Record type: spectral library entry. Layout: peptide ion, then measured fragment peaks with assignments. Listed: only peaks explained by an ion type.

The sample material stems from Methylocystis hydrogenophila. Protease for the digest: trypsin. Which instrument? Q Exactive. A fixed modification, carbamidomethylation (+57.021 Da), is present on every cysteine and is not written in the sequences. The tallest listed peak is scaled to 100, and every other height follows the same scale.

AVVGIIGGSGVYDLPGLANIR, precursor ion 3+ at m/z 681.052
143.118 : 7 [a2], 155.082 : 4 [internal PG]
171.113 : 8 [b2], 175.119 : 6 [y1]
201.124 : 3 [internal DL-CO], 228.134 : 2 [internal NI]
229.118 : 2 [internal DL], 268.166 : 3 [internal LPG]
270.181 : 5 [b3], 279.097 : 7 [internal YD]
299.207 : 2 [a4], 327.203 : 11 [b4]
341.219 : 6 [internal GIIG], 370.724 : 36 [y7++]
385.217 : 2 [y3-NH3], 402.247 : 2 [y3]
412.292 : 7 [a5], 440.287 : 15 [b5]
453.243 : 2 [internal PGLAN], 473.283 : 10 [y4]
553.370 : 6 [b6], 566.328 : 2 [internal PGLANI]
586.369 : 6 [y5], 610.391 : 2 [b7]
643.388 : 23 [y6], 667.412 : 2 [b8]
723.412 : 3 [y7-NH3], 740.441 : 100 [y7]
793.451 : 3 [b10-H2O], 811.472 : 3 [b10]
853.527 : 6 [y8], 910.539 : 6 [b11]
968.556 : 7 [y9], 1131.617 : 8 [y10]
1188.634 : 4 [b13], 1189.628 : 4 [b13 13C]
Posterior probability: 99%

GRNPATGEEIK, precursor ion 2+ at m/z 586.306
84.045 : 6 [immonium E-H2O], 84.081 : 22 [immonium K-NH3]
86.097 : 45 [immonium L/I], 102.055 : 13 [immonium E]
129.102 : 43 [y1-H2O], 130.086 : 35 [y1-NH3]
147.113 : 68 [y1], 187.072 : 3 [internal GE]
197.103 : 3 [b2-NH3], 214.129 : 3 [b2]
242.186 : 3 [y2-H2O], 260.197 : 45 [y2]
316.112 : 3 [internal GEE], 328.172 : 8 [b3]
371.229 : 8 [y3-H2O], 383.183 : 3 [b8-H2O++]
389.239 : 3 [y3], 392.189 : 11 [b8++]
447.707 : 4 [b9-H2O++], 456.713 : 8 [b9++]
496.263 : 9 [b5], 577.302 : 6 [precursor-H2O++]
597.312 : 8 [b6], 654.330 : 4 [b7]
676.349 : 3 [y6], 783.373 : 25 [b8]
844.441 : 9 [y8], 884.422 : 12 [a9]
912.417 : 100 [b9], 958.485 : 3 [y9]
997.501 : 11 [a10], 1025.498 : 29 [b10]
Posterior probability: 99%

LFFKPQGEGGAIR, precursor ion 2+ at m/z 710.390
120.081 : 13 [immonium F], 175.119 : 6 [y1]
226.120 : 1 [internal PQ], 233.165 : 14 [a2]
261.160 : 30 [b2], 276.171 : 32 [internal FK]
408.229 : 5 [b3], 423.241 : 1 [internal FFK]
434.224 : 1 [y9-NH3++], 442.733 : 11 [y9++]
473.283 : 5 [y5], 497.778 : 1 [y10-H2O++]
506.780 : 14 [y10++], 536.322 : 1 [b4]
580.316 : 8 [y11++], 653.849 : 5 [y12++]
659.349 : 5 [y7], 701.873 : 1 [precursor-NH3++]
787.409 : 3 [y8], 866.446 : 1 [y9-H2O]
867.440 : 2 [y9-NH3], 884.459 : 100 [y9]
1012.554 : 7 [y10], 1159.622 : 7 [y11]
Posterior probability: 99%

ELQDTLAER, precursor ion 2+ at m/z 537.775
84.045 : 35 [immonium E-H2O], 86.097 : 42 [immonium L/I]
101.071 : 65 [immonium Q], 102.055 : 8 [a1]
175.119 : 30 [y1], 215.139 : 85 [a2]
217.082 : 3 [internal DT], 225.124 : 33 [b2-H2O]
242.150 : 13 [internal LQ], 243.134 : 14 [b2]
244.093 : 12 [internal QD], 304.161 : 19 [y2]
353.182 : 31 [b3-H2O], 358.173 : 4 [y3-NH3]
371.190 : 4 [b3], 375.199 : 68 [y3]
407.706 : 37 [y7-H2O++], 416.712 : 5 [y7++]
468.208 : 5 [b4-H2O], 488.283 : 40 [y4]
569.257 : 10 [b5-H2O], 589.330 : 55 [y5]
686.346 : 12 [y6-H2O], 704.357 : 100 [y6]
814.404 : 6 [y7-H2O], 815.390 : 28 [y7-NH3]
832.416 : 62 [y7]
Posterior probability: 99%

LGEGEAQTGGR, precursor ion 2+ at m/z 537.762
84.045 : 9 [immonium E-H2O], 86.097 : 100 [immonium L/I]
101.071 : 7 [immonium Q], 102.055 : 29 [immonium E]
143.118 : 12 [a2], 159.076 : 11 [internal TG]
169.061 : 3 [internal GE-H2O], 171.113 : 38 [b2]
175.119 : 6 [y1], 187.071 : 24 [internal GE]
244.094 : 11 [internal GEG], 272.160 : 6 [a3]
289.161 : 14 [y3], 300.154 : 15 [b3]
357.177 : 5 [b4], 373.135 : 3 [internal GEGE]
390.210 : 31 [y4], 501.242 : 6 [y5-NH3]
518.269 : 21 [y5], 528.756 : 13 [precursor-H2O++]
529.255 : 16 [precursor-H2O++ 13C], 589.305 : 55 [y6]
718.348 : 16 [y7], 775.369 : 62 [y8]
904.411 : 17 [y9], 961.434 : 50 [y10]
Posterior probability: 99%